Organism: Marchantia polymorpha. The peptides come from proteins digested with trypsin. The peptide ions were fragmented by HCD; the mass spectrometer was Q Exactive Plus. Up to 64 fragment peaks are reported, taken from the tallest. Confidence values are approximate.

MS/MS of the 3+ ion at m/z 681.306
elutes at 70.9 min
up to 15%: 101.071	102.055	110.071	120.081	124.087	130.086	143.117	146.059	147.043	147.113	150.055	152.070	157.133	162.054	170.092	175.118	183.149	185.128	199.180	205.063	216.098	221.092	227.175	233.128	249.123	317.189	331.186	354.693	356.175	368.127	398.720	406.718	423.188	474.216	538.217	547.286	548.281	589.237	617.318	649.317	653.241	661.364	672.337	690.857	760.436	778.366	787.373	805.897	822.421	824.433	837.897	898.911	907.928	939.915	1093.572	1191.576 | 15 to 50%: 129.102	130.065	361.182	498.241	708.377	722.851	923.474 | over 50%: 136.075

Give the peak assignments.
136.075 (imm(Y)), 708.377 (y6), 923.474 (y8), 722.851 (y13++), 361.182 (y3), 498.241 (y4), 120.081 (imm(F)), 175.118 (y1), 822.421 (y7), 837.897 (y15++), 221.092 (b2), 649.317 (y12++), 368.127 (b3), 1093.572 (y10), 216.098 (internal-TN), 690.857 (y13-CH4SO++), 787.373 (y14++), 354.693 (y6++), 205.063 (internal-GM(ox)), 110.071 (imm(H)), 617.318 (y12-CH4SO++), 547.286 (y10++), 805.897 (y15-CH4SO++), 102.055 (imm(E)), 778.366 (y14-H2O++)

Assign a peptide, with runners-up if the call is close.
YGM(ox)TEFGM(ox)GLTNPLHGER - 99%

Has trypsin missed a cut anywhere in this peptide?
The peptide contains none.

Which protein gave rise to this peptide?
Uncharacterized protein (AXG93_4620s2180, A0A176VYD1), residues 424 to 441 (other genes whose proteins hold it: 1).

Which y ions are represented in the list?
y1, y3, y4, y6, y7, y8, y10, y12, y13, y14 and y15.